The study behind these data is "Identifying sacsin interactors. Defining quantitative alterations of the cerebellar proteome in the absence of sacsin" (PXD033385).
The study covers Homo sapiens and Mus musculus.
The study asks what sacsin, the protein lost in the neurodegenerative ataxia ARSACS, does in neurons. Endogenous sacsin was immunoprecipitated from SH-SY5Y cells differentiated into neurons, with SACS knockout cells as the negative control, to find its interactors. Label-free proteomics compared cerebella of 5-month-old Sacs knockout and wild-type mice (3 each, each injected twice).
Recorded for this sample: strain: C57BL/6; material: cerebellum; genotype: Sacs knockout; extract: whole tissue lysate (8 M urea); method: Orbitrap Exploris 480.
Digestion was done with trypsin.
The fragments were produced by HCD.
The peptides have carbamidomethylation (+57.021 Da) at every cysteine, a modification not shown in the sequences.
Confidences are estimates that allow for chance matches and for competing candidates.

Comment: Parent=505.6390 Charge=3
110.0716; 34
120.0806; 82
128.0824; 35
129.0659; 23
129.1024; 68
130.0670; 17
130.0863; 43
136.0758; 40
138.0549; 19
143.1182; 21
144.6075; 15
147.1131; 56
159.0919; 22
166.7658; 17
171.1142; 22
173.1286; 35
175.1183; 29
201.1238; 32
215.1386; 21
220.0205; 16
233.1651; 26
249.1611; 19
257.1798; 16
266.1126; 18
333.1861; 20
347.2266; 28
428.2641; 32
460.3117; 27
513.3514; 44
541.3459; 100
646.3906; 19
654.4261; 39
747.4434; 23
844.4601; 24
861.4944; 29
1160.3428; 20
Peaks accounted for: y1+ +K (147.1131), y3+ +SL (347.2266), y4+ +I (460.3117), y5+ +W (646.3906), y6+ +T (747.4434), y7+ +N (861.4944), b4+ (428.2641), b5+ +I (541.3459), b6+ +L (654.4261), y1-H2O+ (129.1024), y1-NH3+ (130.0863), y7-NH3+ (844.4601), a5+ (513.3514), immonium W (159.0919)
Proposed peptide: LRASILNTWISLK (99%)
Modifications: none | Formula: C70H119N19O18 | Calculated mass: 1513.8980 Da | Backbone bonds with an ion: 8 of 12 | Neutral mass: 1513.895 Da | Order taken from the database: L1-S4, S11-L12